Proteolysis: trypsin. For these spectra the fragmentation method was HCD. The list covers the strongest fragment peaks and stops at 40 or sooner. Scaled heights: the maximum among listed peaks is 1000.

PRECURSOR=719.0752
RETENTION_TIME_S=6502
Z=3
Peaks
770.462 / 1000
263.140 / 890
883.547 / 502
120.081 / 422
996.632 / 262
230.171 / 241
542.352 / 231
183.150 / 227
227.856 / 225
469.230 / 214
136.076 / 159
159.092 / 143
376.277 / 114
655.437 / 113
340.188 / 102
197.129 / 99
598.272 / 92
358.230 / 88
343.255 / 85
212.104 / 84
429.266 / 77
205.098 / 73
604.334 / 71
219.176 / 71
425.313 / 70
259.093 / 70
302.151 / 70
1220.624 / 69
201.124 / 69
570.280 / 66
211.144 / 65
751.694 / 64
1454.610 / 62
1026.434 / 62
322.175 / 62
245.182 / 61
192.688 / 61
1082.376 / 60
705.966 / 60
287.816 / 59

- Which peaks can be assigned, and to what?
  imm. F 120.081, int(IP-28) 183.150, int(VP) 197.129, int(LS) 201.124, int(IP) 211.144, intact tag 230.171, int(EE) 259.093, y2 263.140, int(PIE-18) 322.175, int(PIE) 340.188, b1 358.230, b2 429.266, int(PIEE) 469.230, b3 542.352, int(PIEEE) 598.272, b4 655.437, b5 770.462, b6 883.547, b7 996.632

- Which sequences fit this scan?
  - (tmt)-QALLDLIPIEEELSVPF: 99%

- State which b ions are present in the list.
  b1, b2, b3, b4, b5, b6 and b7.

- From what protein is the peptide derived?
  Drosophila dodeca-satellite protein 1 (Dp1, Q9U982), residues 986 to 1002.